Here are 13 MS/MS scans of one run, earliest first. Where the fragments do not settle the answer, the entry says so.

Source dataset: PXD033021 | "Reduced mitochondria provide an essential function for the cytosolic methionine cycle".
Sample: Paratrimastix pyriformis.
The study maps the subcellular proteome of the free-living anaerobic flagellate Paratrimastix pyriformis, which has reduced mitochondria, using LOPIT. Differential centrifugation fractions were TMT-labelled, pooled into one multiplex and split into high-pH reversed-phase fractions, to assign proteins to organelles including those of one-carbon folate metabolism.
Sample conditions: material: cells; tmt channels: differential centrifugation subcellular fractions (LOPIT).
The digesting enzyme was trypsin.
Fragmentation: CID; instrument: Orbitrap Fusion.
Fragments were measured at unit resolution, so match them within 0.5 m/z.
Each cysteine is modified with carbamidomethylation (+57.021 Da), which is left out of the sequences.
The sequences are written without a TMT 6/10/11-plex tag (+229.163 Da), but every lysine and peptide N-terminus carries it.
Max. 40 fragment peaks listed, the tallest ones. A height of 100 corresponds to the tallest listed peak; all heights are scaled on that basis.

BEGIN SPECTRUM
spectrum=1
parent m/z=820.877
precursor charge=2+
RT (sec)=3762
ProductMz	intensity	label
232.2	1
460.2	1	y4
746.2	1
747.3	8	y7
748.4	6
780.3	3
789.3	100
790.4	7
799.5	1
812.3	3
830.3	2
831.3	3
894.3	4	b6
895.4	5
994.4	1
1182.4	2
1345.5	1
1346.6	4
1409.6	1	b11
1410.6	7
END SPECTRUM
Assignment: AAMEM(ox)N(deam)GTEIDGR
Posterior probability: 30%
Alternatives: AAM(ox)EMN(deam)GTEIDGR (prob. 30%)
Observed mass: 1639.739 Da

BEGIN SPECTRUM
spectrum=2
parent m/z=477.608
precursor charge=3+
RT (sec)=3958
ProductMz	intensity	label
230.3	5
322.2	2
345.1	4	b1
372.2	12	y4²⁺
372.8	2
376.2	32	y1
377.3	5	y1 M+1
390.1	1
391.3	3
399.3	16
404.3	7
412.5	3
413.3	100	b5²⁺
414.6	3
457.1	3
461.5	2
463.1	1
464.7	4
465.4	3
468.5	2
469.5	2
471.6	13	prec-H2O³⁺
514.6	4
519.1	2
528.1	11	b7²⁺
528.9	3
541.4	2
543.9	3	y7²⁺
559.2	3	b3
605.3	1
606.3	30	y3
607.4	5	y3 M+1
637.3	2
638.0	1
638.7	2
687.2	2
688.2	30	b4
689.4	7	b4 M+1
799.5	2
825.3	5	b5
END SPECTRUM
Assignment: DLTQ(deam)HMVK
Posterior probability: 98%
Theoretical neutral mass: 1429.8005 Da; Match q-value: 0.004; Protein match: Actin 2 (PAPYR_5869, A0ABQ8UGT6); Observed mass: 1429.802 Da; Order not fixed by the main ion series: L2-T3, M6-V7

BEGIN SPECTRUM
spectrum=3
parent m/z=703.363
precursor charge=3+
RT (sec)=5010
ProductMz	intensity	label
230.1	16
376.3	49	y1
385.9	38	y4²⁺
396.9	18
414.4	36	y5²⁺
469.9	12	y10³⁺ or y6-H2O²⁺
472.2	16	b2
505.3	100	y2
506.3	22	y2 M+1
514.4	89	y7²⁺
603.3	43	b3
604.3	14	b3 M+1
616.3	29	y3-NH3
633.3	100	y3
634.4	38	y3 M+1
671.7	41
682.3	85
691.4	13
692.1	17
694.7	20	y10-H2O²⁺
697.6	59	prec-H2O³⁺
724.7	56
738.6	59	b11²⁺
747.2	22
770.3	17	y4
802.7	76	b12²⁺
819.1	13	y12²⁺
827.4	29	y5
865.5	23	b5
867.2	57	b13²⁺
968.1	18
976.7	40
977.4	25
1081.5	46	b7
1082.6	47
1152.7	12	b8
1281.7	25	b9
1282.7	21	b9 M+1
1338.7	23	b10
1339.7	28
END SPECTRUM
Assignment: LEMVYTDAEGHQQ(deam)K
Posterior probability: 95%
Theoretical neutral mass: 2107.0662 Da; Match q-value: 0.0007; Protein match: Isocitrate dehydrogenase [NADP] (PAPYR_1538, A0ABQ8USP9); Observed mass: 2107.067 Da; Order not fixed by the main ion series: L1-E2, V4-Y5, T6-D7

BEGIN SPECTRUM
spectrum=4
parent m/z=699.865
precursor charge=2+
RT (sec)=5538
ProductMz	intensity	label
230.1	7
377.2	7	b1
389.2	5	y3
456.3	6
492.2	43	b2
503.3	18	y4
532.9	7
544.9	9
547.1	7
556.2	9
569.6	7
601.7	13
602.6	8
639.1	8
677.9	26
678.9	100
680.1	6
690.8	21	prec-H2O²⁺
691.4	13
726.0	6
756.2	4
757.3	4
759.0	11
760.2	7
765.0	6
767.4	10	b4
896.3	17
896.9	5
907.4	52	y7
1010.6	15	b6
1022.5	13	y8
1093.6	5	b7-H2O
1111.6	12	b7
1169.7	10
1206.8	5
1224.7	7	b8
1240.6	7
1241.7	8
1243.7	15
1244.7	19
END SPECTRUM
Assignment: FN(deam)FQENTIR
Posterior probability: 99%
Theoretical neutral mass: 1397.7142 Da; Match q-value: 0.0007; Protein match: 40S ribosomal protein S3 (PAPYR_4798, A0ABQ8ULE9); Observed mass: 1397.715 Da; Order not fixed by the main ion series: F3-Q4

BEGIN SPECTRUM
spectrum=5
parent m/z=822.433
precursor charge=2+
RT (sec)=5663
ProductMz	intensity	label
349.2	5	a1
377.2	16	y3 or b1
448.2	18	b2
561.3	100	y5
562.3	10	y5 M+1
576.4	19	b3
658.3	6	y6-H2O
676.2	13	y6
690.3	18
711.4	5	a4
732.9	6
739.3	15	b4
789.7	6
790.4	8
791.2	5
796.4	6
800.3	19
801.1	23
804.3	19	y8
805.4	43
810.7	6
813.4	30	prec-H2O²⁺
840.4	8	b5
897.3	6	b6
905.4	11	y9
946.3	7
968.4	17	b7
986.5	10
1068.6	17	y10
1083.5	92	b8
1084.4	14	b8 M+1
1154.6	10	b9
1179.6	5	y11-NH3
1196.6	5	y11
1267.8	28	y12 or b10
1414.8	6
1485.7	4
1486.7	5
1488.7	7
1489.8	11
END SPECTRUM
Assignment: FAQYTGAN(deam)ALTTR
Posterior probability: 99%
Theoretical neutral mass: 1642.8518 Da; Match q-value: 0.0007; Protein match: Small ribosomal subunit protein uS2 (PAPYR_6278, A0ABQ8UFG5); Observed mass: 1642.851 Da; Order not fixed by the main ion series: F1-A2, L10-R13

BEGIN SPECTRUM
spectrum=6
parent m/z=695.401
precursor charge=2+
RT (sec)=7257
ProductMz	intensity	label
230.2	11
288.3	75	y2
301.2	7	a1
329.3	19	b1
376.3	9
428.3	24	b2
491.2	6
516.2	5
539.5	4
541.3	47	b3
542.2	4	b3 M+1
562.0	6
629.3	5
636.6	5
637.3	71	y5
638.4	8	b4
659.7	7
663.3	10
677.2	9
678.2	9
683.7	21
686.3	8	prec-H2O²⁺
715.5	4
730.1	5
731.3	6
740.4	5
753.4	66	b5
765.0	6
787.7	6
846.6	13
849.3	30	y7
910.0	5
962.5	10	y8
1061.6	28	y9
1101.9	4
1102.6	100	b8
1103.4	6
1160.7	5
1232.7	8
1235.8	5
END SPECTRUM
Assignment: VVIPDSFDLR
Posterior probability: 99%
Theoretical neutral mass: 1388.7867 Da; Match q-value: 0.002; Protein match: C1 family cathepsin B20 (PAPYR_8095, A0ABQ8UIH0); Observed mass: 1388.787 Da; Order not fixed by the main ion series: S6-D8, L9-R10

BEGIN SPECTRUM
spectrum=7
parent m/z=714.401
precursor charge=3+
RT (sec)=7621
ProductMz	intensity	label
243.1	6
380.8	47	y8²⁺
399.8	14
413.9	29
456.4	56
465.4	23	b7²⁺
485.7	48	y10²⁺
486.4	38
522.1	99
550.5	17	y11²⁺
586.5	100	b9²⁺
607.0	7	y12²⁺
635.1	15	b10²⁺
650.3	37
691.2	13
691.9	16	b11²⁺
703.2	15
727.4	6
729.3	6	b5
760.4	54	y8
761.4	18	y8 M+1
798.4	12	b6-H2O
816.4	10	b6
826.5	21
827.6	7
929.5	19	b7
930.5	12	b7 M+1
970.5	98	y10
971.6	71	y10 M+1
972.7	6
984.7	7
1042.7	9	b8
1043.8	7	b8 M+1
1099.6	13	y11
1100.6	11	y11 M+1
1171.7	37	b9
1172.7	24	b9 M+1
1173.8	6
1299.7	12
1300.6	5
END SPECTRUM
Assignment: AISEVSLLEPLPGAM(ox)GGVR
Posterior probability: 90%
Theoretical neutral mass: 2140.1765 Da; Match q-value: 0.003; Protein match: Ribosome production factor 1 (PAPYR_6219, A0ABQ8UI52); Observed mass: 2140.181 Da; Order not fixed by the main ion series: A1-V5, P12-R19

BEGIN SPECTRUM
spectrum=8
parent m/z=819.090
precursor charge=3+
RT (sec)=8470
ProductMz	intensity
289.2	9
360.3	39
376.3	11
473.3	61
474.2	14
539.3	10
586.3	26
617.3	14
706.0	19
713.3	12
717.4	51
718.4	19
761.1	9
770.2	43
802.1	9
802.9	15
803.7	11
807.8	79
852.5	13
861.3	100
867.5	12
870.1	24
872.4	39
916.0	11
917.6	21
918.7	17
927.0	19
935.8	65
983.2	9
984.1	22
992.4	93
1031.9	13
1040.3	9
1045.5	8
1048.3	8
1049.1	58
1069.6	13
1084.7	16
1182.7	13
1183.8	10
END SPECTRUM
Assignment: no peptide assigned
Observed mass: 2454.248 Da

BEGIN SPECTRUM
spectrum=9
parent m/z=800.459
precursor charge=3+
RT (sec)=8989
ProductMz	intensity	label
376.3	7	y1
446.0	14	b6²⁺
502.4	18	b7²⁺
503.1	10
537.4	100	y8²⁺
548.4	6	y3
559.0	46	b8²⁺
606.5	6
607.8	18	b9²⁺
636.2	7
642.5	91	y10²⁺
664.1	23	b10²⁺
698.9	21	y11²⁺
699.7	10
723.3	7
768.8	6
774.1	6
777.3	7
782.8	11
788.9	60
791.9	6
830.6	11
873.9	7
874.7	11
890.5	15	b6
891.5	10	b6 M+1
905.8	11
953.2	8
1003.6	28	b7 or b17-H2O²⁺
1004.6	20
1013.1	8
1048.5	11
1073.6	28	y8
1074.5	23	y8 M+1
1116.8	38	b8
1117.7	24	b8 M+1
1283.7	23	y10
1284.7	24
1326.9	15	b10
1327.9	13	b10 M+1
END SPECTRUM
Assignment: VYGDILLLPIPENGQN(deam)GK
Posterior probability: 65%
Alternatives: VYGDILLLPIPEN(deam)GQNGK (prob. 5%)
Observed mass: 2398.355 Da

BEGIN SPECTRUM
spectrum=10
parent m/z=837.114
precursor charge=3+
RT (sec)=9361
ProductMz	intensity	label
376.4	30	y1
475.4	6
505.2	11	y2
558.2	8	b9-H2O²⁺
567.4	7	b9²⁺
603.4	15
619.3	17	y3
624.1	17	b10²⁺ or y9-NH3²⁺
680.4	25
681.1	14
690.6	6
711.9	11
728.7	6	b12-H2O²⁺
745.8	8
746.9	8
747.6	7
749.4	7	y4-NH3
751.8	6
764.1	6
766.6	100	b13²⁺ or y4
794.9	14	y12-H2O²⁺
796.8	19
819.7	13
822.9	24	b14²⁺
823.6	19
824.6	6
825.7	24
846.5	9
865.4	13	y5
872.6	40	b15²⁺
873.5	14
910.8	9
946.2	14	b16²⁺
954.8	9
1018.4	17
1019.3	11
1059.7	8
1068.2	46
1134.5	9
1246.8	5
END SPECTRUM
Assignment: LGGAMEDTELIDGLVFNQ(deam)K
Posterior probability: 85%
Alternatives: LGGAMEDTELIDGLVFN(deam)QK (prob. 5%)
Theoretical neutral mass: 2508.3187 Da; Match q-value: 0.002; Protein match: T-complex protein 1 subunit delta (PAPYR_8727, A0ABQ8UA52); Observed mass: 2508.320 Da; Order not fixed by the main ion series: L1-E9, L10-L14

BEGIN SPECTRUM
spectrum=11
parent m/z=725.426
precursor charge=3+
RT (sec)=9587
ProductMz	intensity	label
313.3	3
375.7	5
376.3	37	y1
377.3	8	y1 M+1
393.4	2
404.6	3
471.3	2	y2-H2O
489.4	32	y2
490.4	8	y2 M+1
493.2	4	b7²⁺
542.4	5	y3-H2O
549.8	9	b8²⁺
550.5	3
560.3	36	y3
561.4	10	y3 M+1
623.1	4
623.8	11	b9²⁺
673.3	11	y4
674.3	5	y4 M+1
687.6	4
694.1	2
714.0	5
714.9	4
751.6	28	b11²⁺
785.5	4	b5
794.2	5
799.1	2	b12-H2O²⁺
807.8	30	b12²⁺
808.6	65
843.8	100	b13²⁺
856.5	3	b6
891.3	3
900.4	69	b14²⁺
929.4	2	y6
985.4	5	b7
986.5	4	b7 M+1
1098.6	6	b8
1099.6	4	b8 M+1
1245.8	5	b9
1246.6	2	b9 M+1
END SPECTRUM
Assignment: N(deam)NINVAELFQQIAIK
Posterior probability: 35%
Alternatives: NN(deam)INVAELFQQIAIK (prob. 30%); NNIN(deam)VAELFQQIAIK (prob. 30%)
Protein match: Ras-related protein Rab-5C (PAPYR_1535, A0ABQ8UWB4); Observed mass: 2173.256 Da

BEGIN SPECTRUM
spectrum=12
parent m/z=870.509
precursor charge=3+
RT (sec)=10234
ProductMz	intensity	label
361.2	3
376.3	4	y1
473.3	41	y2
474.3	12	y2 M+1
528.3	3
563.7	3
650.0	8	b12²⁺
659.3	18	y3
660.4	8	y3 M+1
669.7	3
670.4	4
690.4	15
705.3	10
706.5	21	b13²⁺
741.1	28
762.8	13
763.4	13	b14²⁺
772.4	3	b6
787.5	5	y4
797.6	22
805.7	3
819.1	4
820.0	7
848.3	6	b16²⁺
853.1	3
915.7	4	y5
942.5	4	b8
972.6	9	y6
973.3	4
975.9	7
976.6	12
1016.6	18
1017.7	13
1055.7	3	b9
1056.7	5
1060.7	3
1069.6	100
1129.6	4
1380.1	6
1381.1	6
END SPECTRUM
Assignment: GVIN(deam)SAGLLADGLLLGQQWPK
Posterior probability: 80%
Observed mass: 2608.505 Da

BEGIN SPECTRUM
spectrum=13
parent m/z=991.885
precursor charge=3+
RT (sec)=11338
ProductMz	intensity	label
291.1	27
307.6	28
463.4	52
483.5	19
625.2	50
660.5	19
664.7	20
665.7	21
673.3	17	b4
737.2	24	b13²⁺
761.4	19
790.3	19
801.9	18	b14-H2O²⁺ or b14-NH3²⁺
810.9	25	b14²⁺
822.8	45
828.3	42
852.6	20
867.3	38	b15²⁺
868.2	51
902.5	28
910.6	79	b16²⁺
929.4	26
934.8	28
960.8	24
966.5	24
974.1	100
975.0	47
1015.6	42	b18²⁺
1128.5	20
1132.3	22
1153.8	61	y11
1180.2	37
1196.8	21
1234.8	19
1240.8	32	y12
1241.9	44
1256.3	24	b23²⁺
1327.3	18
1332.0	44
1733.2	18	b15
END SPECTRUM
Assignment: ESLNLMGDGLAAAFLSPLSPLALSSLR at M+1
Posterior probability: 60%
Observed mass: 2972.633 Da (M+1 peak)